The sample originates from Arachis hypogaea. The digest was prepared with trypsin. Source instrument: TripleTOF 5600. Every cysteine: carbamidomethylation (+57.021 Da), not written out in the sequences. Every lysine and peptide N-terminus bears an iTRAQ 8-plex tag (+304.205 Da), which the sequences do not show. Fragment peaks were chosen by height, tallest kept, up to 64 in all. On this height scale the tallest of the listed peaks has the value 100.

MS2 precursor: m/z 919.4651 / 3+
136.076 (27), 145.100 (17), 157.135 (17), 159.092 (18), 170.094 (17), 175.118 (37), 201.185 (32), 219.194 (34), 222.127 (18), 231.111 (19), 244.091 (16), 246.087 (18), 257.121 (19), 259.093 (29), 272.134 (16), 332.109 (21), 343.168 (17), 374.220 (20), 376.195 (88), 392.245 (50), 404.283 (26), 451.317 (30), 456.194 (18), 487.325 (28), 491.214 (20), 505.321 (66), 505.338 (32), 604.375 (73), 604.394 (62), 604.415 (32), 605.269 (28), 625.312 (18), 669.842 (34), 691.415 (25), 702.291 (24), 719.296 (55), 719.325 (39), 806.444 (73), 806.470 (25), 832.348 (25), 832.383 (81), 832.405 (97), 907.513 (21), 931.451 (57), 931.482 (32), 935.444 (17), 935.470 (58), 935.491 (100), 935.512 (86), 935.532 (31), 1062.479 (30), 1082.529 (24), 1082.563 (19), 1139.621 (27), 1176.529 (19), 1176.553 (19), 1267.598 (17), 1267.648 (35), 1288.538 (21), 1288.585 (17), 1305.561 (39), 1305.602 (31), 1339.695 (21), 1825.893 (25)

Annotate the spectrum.
175.12  y1
244.09  int EN
257.12  int GQA
272.13  y2-NH3
332.11  int SDE
376.20  y3
392.25  b1
487.33  b2-H2O
491.21  y4
505.32  b2
604.39  b3
605.27  y5
702.29  y6-NH3
719.30  y6
806.44  b5
832.38  y7
931.45  y8
935.49  b6
1062.48  y9
1082.56  b7
1176.55  y10
1267.65  b9
1288.54  y11-NH3
1305.60  y11
1825.89  b14

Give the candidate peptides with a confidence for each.
SIVSDEFGQALENMVINNDSNR (very high, 99%)